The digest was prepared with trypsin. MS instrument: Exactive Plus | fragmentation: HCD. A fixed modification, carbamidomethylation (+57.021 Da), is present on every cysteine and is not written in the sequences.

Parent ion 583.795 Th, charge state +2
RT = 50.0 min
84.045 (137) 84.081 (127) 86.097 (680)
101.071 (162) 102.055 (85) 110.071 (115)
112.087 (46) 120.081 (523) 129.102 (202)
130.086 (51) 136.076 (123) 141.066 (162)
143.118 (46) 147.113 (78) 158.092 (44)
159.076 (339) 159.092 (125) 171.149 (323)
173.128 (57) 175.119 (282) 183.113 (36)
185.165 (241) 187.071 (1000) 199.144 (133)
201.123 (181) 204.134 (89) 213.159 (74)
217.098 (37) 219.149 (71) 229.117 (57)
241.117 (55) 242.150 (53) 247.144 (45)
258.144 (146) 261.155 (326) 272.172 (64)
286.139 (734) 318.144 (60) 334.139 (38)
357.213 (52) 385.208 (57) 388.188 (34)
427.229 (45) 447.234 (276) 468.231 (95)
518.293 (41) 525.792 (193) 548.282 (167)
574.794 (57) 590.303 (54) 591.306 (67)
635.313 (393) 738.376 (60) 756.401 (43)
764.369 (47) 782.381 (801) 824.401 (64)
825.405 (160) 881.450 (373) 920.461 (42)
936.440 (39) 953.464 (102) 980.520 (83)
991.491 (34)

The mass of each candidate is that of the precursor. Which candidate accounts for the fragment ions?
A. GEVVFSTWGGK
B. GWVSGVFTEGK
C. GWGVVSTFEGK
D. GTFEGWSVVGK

Pick A, GEVVFSTWGGK. Matched b and y ions: 12 for A, 3 for B, 2 for C and 3 for D.

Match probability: 0.99
Annotated peaks: imm(E-H2O) 84.045, imm(K-NH3) 84.081, imm(E) 102.055, imm(F) 120.081, y1-H2O+ 129.102, y1-NH3+ 130.086, y1+ 147.113, a2+ 159.076, imm(W) 159.092, internal VV-CO 171.149, b2+ 187.071, internal VV 199.144, internal EV-CO 201.123, y2+ 204.134, internal VF-CO 219.149, internal EV 229.117, internal VF 247.144, a3+ 258.144, y3+ 261.155, b3+ 286.139, a4+ 357.213, b4+ 385.208, y4+ 447.234, y5+ 548.282, prec-H2O++ 574.794, y6+ 635.313, y7-H2O+ 764.369, y7+ 782.381, y8+ 881.450, y9+ 980.520